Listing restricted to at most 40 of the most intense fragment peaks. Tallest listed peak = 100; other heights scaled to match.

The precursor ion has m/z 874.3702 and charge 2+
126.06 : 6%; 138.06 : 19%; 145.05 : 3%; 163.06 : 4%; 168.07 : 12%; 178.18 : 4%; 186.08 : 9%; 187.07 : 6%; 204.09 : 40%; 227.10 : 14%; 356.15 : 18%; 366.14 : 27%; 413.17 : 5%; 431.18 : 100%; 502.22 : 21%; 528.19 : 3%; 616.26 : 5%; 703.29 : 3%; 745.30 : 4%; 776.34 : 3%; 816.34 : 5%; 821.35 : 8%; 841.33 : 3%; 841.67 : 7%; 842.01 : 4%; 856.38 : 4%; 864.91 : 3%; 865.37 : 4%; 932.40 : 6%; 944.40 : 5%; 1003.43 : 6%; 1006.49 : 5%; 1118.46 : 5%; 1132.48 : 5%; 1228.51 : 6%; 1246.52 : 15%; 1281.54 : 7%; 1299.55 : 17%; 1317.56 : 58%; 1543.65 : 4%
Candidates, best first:
#1 AGEASAESTGAADGAAPEEG (90%)
Precursor error: +4.5 ppm; Backbone bonds with an ion: 9 of 19; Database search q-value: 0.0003; Protein: Brain acid soluble protein 1 (Basp1, Q91XV3); Species: Mus musculus; Termini: one end was not made by the enzyme
Fragment assignments: 187.07 y_2-H2O, 227.10 internal PE, 356.15 internal PEE, 413.17 y_4-H2O, 431.18 y_4, 502.22 y_5, 616.26 b_7, 703.29 b_8, 745.30 y_8, 816.34 y_9, 865.37 p-H2O²⁺, 932.40 b_11, 944.40 y_11, 1003.43 b_12, 1118.46 b_13, 1132.48 y_13, 1228.51 b_15-H2O, 1246.52 b_15, 1299.55 b_16-H2O, 1317.56 b_16, 1543.65 b_18

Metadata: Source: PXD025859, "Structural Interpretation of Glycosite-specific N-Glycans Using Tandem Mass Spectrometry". Conditions of this sample: organism: Mus musculus; material: brain; treatment: sialidase. Proteins were digested with trypsin. Mass spectrometer Orbitrap Fusion Lumos, fragmentation HCD.